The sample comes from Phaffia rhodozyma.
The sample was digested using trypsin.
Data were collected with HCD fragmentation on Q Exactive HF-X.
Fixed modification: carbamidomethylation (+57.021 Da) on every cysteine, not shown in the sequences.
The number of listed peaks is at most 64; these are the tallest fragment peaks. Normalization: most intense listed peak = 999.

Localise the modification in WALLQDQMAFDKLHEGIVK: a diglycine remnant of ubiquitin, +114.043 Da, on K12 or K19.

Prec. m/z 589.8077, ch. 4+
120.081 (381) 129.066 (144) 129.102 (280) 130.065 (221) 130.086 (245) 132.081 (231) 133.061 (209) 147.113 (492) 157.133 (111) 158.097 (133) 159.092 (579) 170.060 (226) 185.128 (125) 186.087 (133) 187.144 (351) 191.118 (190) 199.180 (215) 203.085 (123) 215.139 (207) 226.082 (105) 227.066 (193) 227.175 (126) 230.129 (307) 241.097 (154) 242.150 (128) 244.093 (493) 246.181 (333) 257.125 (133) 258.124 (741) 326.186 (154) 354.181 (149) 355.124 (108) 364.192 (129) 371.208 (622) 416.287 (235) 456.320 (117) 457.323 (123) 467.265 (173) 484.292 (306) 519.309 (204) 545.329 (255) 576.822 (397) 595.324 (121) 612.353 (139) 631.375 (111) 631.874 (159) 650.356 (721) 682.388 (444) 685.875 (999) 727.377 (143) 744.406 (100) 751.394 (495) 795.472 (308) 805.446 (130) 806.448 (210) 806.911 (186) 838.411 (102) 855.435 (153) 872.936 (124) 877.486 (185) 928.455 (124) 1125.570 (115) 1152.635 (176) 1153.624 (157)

A fit to y1 at 147.113, y2 at 246.181 and y6 at 682.388 is obtained with K12 and not with K19. WALLQDQMAFDK[GG]LHEGIVK, modified at K12.

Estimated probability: 99%
Matched peaks: 120.081 Imm-F; 129.102 y1-H2O; 130.086 y1-NH3; 147.113 y1; 157.133 AL-CO internal; 159.092 Imm-W; 185.128 AL internal; 199.180 LL-CO internal; 203.085 MA internal; 227.175 LL internal; 230.129 a2; 242.150 LQ internal; 244.093 QD internal; 246.181 y2; 258.124 b2; 371.208 b3; 416.287 y4; 484.292 b4; 519.309 y8++; 545.329 y5; 576.822 y9++; 595.324 b5-NH3; 612.353 b5; 650.356 y10++; 682.388 y6; 685.875 y11++; 727.377 b6; 751.394 y12++; 795.472 y7; 806.911 y13-NH3++; 838.411 b7-NH3; 855.435 b7; 872.936 y14++; 928.455 y15-NH3++; 1152.635 y9